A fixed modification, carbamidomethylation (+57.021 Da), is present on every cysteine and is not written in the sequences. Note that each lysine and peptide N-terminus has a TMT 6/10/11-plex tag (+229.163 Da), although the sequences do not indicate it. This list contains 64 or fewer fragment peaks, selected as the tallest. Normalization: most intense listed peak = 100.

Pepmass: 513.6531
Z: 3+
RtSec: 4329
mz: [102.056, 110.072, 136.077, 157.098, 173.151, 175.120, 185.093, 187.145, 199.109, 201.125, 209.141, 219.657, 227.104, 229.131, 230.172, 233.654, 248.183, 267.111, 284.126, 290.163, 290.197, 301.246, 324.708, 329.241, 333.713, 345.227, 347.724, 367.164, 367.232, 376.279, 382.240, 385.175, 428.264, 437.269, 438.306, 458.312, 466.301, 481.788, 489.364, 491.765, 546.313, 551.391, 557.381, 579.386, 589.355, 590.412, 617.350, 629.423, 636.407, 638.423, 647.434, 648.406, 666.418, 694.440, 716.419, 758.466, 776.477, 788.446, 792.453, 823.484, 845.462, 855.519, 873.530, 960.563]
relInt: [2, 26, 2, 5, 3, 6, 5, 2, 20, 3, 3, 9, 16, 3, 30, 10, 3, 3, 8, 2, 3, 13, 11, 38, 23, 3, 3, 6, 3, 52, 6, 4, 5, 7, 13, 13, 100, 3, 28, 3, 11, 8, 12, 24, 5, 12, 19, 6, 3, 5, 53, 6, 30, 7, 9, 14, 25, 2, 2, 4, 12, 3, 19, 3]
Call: VHISPEGTIK 0.99
Modifications: only the fixed ones
Formula: C64[13C]8H121N15[15N]2O19
Theoretical neutral mass: 1537.9234 Da
Mass error: +9.1 ppm
Share of listed intensity explained: 80%
Bond coverage: 9 of 9
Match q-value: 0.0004
Source protein: Molybdopterin oxidoreductase (Dhaf_3153, B8G1C3)
Position in protein: 38-47
Protein's organism: Desulfitobacterium hafniense
Order taken from the database: none
Matched peaks: 102.056 (imm E) | 110.072 (imm H) | 157.098 (int(SP-CO)) | 185.093 (int(SP)) | 199.109 (int(PE-CO)) | 201.125 (int(IS)) | 227.104 (int(PE)) | 230.172 (intact tag) | 233.654 (b_2^2) | 284.126 (int(PEG)) | 290.197 (b_3^2) | 301.246 (a_1) | 324.708 (b_4-H2O^2) | 329.241 (b_1) | 333.713 (b_4^2) | 376.279 (y_1) | 382.240 (b_5^2) | 385.175 (int(PEGT)) | 428.264 (y_6-H2O^2) | 437.269 (y_6^2) | 438.306 (a_2) | 466.301 (b_2) | 489.364 (y_2) | 551.391 (a_3) | 579.386 (b_3) | 590.412 (y_3) | 629.423 (y_4-H2O) | 638.423 (a_4) | 647.434 (y_4) | 648.406 (b_4-H2O) | 666.418 (b_4) | 758.466 (y_5-H2O) | 776.477 (y_5) | 855.519 (y_6-H2O) | 873.530 (y_6) | 960.563 (y_7)
Probably mixed in: TSAGAVEHVLVAR (3+, m/z 513.64): 175.120 (y_1) | 345.227 (y_3) | 458.312 (y_4) | 546.313 (b_4) | 557.381 (y_5) | 617.350 (b_5) | 694.440 (y_6) | 716.419 (b_6) | 823.484 (y_7) | 845.462 (b_7)

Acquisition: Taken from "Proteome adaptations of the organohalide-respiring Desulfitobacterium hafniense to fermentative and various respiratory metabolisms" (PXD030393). The sample comes from Desulfitobacterium hafniense DCB-2. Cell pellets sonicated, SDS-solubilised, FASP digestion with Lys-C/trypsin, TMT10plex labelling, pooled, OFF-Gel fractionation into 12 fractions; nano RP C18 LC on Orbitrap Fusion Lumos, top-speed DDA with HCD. Sample details: strain: DCB-2; material: cells; extract: OFF-Gel peptide fraction; fraction: 09. Proteins were digested with trypsin. Acquired on Orbitrap Fusion Lumos with HCD.